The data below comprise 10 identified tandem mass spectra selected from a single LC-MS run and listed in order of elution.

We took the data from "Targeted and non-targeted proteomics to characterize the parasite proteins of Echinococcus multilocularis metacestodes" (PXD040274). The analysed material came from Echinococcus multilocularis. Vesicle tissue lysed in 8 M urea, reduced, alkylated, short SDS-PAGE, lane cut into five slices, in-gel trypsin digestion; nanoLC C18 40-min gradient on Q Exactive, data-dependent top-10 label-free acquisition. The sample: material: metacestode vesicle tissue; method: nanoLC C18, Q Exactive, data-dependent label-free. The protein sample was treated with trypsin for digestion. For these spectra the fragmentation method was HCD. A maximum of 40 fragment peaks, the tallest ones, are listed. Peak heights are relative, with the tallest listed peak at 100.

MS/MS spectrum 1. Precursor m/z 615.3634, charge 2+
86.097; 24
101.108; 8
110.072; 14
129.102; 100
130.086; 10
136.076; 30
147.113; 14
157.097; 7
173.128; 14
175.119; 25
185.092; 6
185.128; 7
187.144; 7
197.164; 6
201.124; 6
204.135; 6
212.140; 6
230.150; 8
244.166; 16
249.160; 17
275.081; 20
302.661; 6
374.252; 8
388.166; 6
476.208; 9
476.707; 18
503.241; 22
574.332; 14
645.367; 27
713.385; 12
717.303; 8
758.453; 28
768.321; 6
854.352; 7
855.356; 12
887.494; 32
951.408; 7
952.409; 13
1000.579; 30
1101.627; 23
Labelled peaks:
L/I immonium: 86.097
a1: 101.108
y1: 175.119
b2-18: 212.140
b2: 230.150
y3: 374.252
y5: 574.332
y6: 645.367
y7: 758.453
y8: 887.494
y9: 1000.579
y10: 1101.627
Potential peptides:
1. KTIELAAEAKR: 0.99
Formula: C53H96N16O17
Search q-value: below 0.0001
Protein: Glucosidase 2 subunit beta (EmuJ_000532800, A0A068Y6W2)
Position in protein: 162-172
Protein's organism: Echinococcus multilocularis

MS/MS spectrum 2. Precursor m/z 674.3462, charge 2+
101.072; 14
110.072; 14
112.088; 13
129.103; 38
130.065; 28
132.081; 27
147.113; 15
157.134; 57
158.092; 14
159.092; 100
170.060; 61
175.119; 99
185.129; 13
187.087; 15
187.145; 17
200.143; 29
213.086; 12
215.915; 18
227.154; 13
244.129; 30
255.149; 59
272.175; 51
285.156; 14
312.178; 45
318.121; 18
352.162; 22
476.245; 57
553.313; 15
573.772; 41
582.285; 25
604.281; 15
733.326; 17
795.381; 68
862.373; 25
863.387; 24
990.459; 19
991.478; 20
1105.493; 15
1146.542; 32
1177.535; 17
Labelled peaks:
R-17 immonium: 112.088
a2: 157.134
y1-17: 158.092
y1: 175.119
b2: 185.129
y2-17: 318.121
y7(2+): 476.245
b5: 553.313
y9-17(2+): 573.772
y9(2+): 582.285
y6: 795.381
y9-17: 1146.542
Potential peptides:
1. ALPDRPYTVC(+57.02)R: 0.90
Formula: C58H94N18O17S
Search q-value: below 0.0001
Protein: Regulator of microtubule dynamics protein 1 (EmuJ_000907600, A0A068Y9G2)
Position in protein: 177-187
Protein's organism: Echinococcus multilocularis
Likely co-fragmented peptide: WLDGNQQADKEEYEHR/3 at m/z 673.31, with y2 312.178, y4 604.281, y5 733.326, y6 862.373, y7 990.459, y8 1105.493

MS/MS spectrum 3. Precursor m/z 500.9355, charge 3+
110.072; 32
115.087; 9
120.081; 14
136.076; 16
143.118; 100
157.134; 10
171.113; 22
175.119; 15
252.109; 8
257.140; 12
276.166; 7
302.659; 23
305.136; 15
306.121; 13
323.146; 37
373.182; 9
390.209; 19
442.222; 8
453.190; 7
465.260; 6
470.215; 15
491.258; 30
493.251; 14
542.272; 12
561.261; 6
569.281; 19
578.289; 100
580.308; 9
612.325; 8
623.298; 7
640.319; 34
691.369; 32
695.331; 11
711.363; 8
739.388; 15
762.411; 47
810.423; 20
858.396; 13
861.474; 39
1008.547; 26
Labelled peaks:
H immonium: 110.072
F immonium: 120.081
a2: 143.118
b2: 171.113
y1: 175.119
int(NH): 252.109
y2: 276.166
int(ANH): 323.146
y3-17: 373.182
y3: 390.209
a5: 465.260
int(ANHF): 470.215
y4: 491.258
b5: 493.251
y5-17: 561.261
y5: 578.289
a6: 612.325
b6-17: 623.298
b6: 640.319
y6: 691.369
b7: 739.388
y7: 762.411
b8: 810.423
y8: 861.474
y9: 1008.547
Potential peptides:
1. AVANHFVALSTNTR: 0.99
Formula: C65H105N21O20
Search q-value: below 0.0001
Protein: Glucose-6-phosphate isomerase (PGI, A7LKP5)
Position in protein: 229-242
Protein's organism: Echinococcus multilocularis

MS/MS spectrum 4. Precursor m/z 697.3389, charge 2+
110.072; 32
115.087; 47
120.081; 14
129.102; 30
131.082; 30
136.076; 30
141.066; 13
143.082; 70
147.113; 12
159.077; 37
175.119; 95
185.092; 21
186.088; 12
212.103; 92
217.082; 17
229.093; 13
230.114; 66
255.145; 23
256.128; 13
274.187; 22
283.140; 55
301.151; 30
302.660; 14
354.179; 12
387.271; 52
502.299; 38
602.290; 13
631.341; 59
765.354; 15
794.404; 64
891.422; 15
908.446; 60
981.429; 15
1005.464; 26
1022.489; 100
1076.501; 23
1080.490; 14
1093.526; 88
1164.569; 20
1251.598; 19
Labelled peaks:
a2: 115.087
int(AS-28): 131.082
Y immonium: 136.076
int(AS-18): 141.066
b2: 143.082
int(AS): 159.077
y1: 175.119
int(AN): 186.088
b3-18: 212.103
int(NN): 229.093
b3: 230.114
y2: 274.187
b4-18: 283.140
b4: 301.151
b5-18: 354.179
y3: 387.271
y4: 502.299
y5: 631.341
y6: 794.404
y7-17: 891.422
y7: 908.446
y8-17: 1005.464
y8: 1022.489
y9-17: 1076.501
y9: 1093.526
y10: 1164.569
y11: 1251.598
Potential peptides:
1. AASAANNYEDLVR: 0.99
Formula: C58H92N18O22
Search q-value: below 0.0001
Protein: Clathrin heavy chain (EmuJ_000122200, A0A087VZ25)
Position in protein: 1143-1155
Protein's organism: Echinococcus multilocularis

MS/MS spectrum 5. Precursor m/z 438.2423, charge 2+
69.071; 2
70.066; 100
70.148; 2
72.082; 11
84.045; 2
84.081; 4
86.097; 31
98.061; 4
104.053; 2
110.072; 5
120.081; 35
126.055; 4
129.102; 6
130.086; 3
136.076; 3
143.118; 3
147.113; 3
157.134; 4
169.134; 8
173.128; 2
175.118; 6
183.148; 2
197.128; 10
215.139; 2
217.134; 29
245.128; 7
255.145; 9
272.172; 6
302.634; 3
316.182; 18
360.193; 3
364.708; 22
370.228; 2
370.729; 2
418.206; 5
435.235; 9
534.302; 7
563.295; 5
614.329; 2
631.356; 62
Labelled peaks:
P immonium: 70.066
V immonium: 72.082
F immonium: 120.081
Y immonium: 136.076
int(PV-28): 169.134
y1: 175.118
int(PV): 197.128
a2: 217.134
b2: 245.128
y2-17: 255.145
y2: 272.172
y5(2+): 316.182
int(PVY): 360.193
y6(2+): 364.708
y3-17: 418.206
y3: 435.235
y4: 534.302
y5-17: 614.329
y5: 631.356
Potential peptides:
1. FPPVYPR: 0.99
Formula: C44H62N10O9
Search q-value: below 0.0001
Protein: Dynein light chain type 1 2 (EmuJ_000967000, A0A068YI72)
Position in protein: 343-349
Protein's organism: Echinococcus multilocularis

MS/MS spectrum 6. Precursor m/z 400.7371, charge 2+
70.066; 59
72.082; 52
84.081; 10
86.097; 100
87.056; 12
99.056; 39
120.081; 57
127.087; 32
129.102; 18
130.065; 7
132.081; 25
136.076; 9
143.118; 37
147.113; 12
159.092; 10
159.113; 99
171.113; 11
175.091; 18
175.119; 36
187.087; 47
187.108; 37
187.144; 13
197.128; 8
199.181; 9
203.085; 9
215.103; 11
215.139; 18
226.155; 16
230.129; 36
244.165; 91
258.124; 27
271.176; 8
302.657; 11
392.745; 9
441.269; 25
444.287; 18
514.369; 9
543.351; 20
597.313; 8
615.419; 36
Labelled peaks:
P immonium: 70.066
V immonium: 72.082
K-17 immonium: 84.081
L/I immonium: 86.097
y1-18: 129.102
y1: 147.113
W immonium: 159.092
y2-18: 226.155
a2: 230.129
y2: 244.165
b2: 258.124
y4: 444.287
y5: 543.351
Potential peptides:
1. AWVSLPK: 0.99
Formula: C39H61N9O9
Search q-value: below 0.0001
Protein: 40S ribosomal protein S4 (A0A068Y6Z3)
Position in protein: 235-241
Protein's organism: Echinococcus multilocularis

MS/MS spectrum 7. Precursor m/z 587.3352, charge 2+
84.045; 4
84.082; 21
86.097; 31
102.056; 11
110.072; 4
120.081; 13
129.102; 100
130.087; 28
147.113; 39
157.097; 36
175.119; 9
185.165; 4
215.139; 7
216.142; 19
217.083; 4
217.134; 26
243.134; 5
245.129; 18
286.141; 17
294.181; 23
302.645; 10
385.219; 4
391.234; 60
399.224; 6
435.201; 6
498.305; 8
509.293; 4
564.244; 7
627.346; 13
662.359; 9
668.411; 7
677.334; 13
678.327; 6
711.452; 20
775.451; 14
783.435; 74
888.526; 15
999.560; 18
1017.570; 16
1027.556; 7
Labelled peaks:
E-18 immonium: 84.045
K-17 immonium: 84.082
L/I immonium: 86.097
E immonium: 102.056
F immonium: 120.081
a2: 129.102
y1-17: 130.087
y1: 147.113
b2: 157.097
int(EL-28): 215.139
int(PF-28): 217.134
int(EL): 243.134
int(PF): 245.129
b3: 286.141
y2: 294.181
int(LRD): 385.219
y3: 391.234
b4: 399.224
int(LLRD): 498.305
y8(2+): 509.293
y5: 662.359
b6: 668.411
y6: 775.451
b7: 783.435
y7: 888.526
y8-18: 999.560
y8: 1017.570
b9: 1027.556
Potential peptides:
1. GVELLRDPFK: 0.99
Formula: C54H88N14O15
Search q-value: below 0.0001
Protein: Malic enzyme (EmuJ_001145700, A0A068YNF1)
Position in protein: 77-86
Protein's organism: Echinococcus multilocularis

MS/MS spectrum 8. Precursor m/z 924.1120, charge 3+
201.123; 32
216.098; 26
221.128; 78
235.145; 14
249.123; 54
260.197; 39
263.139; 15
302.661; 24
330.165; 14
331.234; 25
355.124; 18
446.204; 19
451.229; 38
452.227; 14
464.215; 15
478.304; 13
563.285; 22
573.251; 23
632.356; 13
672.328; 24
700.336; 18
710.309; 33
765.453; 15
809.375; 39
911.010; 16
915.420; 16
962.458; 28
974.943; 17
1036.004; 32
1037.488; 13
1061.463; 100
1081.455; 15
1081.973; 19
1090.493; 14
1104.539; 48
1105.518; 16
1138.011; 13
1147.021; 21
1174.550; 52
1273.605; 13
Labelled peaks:
int(TN): 216.098
a2: 221.128
b2: 249.123
y2: 260.197
y3: 331.234
b4-18: 446.204
int(TNVH): 452.227
b4: 464.215
y4: 478.304
b5: 563.285
y11(2+): 632.356
b6: 700.336
y7: 765.453
y17(2+): 962.458
y18(2+): 1036.004
b19-17(2+): 1081.973
b19(2+): 1090.493
y19(2+): 1104.539
b20-18(2+): 1138.011
b20(2+): 1147.021
Potential peptides:
1. TFTNVHFDEGTEELRNDSSLFALK: 0.90
Formula: C122H184N32O42
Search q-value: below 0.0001
Protein: 2-phosphoxylose phosphatase 1 (EmuJ_000391250, A0A068Y3M1)
Position in protein: 186-209
Protein's organism: Echinococcus multilocularis
Likely co-fragmented peptide: SLEQDVIHDVSGDFER/2 at m/z 923.43, with b2 201.123, b3 330.165, y3 451.229, b5 573.251, y6 710.309, y7 809.375, b9 1037.488, y9 1061.463, y10 1174.550

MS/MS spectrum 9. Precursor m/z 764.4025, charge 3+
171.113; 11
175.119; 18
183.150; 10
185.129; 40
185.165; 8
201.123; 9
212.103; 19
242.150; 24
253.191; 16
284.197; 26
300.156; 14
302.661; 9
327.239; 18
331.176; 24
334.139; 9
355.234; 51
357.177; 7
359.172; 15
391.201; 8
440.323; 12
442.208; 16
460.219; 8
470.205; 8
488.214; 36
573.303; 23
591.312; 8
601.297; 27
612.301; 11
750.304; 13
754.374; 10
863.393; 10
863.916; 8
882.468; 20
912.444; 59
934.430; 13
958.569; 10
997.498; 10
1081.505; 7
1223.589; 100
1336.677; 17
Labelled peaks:
int(IG): 171.113
y1: 175.119
b2: 185.129
int(TV): 201.123
int(PGG): 212.103
int(AIG): 242.150
int(IGI): 284.197
a4: 327.239
int(GFE): 334.139
b4: 355.234
int(PGGF): 359.172
int(PGGFE): 488.214
y5-18: 573.303
y5: 591.312
int(PGGFEL): 601.297
y10(2+): 612.301
y6: 754.374
y15(2+): 863.916
y7: 882.468
y16(2+): 912.444
y8: 997.498
y10: 1223.589
y11: 1336.677
Potential peptides:
1. LAIGIPGGFELPEDKYTVSER: 0.99
Formula: C104H163N25O33
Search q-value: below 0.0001
Protein: Ubiquitin carboxyl-terminal hydrolase (EmuJ_000095700, A0A087VYJ9)
Position in protein: 89-109
Protein's organism: Echinococcus multilocularis
Likely co-fragmented peptide: IADFFALGDVC(+57.02)DGK/2 at m/z 764.36, with b3 300.156, y7 750.304, y8 863.393, y9 934.430, y10 1081.505

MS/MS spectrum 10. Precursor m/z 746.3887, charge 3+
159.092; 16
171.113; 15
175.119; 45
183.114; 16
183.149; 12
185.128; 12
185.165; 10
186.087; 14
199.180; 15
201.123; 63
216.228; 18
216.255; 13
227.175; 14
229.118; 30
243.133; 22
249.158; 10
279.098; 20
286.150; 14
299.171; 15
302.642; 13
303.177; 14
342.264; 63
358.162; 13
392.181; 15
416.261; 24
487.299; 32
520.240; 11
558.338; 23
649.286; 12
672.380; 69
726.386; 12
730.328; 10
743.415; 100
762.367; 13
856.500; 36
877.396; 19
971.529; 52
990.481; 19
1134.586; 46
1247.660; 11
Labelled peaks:
y1: 175.119
int(IA): 185.128
int(AN): 186.087
int(LL-28): 199.180
a2: 201.123
int(LL): 227.175
b2: 229.118
int(LE): 243.133
int(YD): 279.098
y2-17: 286.150
int(IAN): 299.171
y2: 303.177
int(LED): 358.162
int(LYD): 392.181
y3: 416.261
y4: 487.299
y5: 558.338
y6: 672.380
y7-17: 726.386
b7: 730.328
y7: 743.415
y8: 856.500
b8: 877.396
y9: 971.529
b9: 990.481
y10: 1134.586
y11: 1247.660
Potential peptides:
1. EVLEDSGFLLYDIANAALQR: 0.99
Formula: C100H157N25O33
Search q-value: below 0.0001